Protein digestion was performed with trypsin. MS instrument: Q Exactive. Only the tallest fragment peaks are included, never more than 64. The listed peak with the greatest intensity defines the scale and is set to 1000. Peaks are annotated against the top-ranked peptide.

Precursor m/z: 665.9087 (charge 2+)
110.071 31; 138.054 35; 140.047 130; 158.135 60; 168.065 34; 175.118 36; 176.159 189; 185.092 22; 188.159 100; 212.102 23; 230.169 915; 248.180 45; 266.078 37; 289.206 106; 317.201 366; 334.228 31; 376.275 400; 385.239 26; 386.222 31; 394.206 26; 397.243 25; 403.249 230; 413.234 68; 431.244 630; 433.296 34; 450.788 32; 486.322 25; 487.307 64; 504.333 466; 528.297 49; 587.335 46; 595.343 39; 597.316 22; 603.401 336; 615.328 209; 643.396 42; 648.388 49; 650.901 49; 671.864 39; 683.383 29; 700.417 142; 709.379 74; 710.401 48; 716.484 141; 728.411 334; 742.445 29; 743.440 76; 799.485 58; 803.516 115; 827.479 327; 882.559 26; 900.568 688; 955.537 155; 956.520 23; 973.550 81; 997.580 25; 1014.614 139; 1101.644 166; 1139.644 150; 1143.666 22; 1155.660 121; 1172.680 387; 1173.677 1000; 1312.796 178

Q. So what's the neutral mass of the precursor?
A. 1329.803 Da = 2 × (m/z − 1.00728).

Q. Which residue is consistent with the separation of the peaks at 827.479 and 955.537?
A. Gap 128.058: glutamine (Q), residue mass 128.059.

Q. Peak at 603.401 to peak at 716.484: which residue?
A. Taking the difference yields 113.083, in agreement with leucine or isoleucine (L/I), residue mass 113.084.

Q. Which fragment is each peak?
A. y1 = 376.275, y2 = 504.333, y3 = 603.401, y4 = 716.484, y5 = 803.516, y6 = 900.568, y6^2+ = 450.788, y7 = 1014.614, b1 = 317.201, b2 = 431.244, b3 = 528.297, b4 = 615.328, b5 = 728.411, b6 = 827.479, b7 = 955.537, y2-H2O = 486.322, y2-NH3 = 487.307, y6-H2O = 882.559, y7-NH3 = 997.580, b2-H2O = 413.234, b4-H2O = 597.316, b5-H2O = 710.401, a1 = 289.206, a2 = 403.249, a4 = 587.335, a5 = 700.417, a6 = 799.485, PS internal = 185.092, NP internal = 212.102, PSLV internal = 397.243, cleaved tag = 230.169

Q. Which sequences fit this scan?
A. (tmt)-SNPSLVQK(tmt) (confident)

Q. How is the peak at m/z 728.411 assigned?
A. m/z 728.411 is b5: the first 5 residues (SNPSL), charge 1+.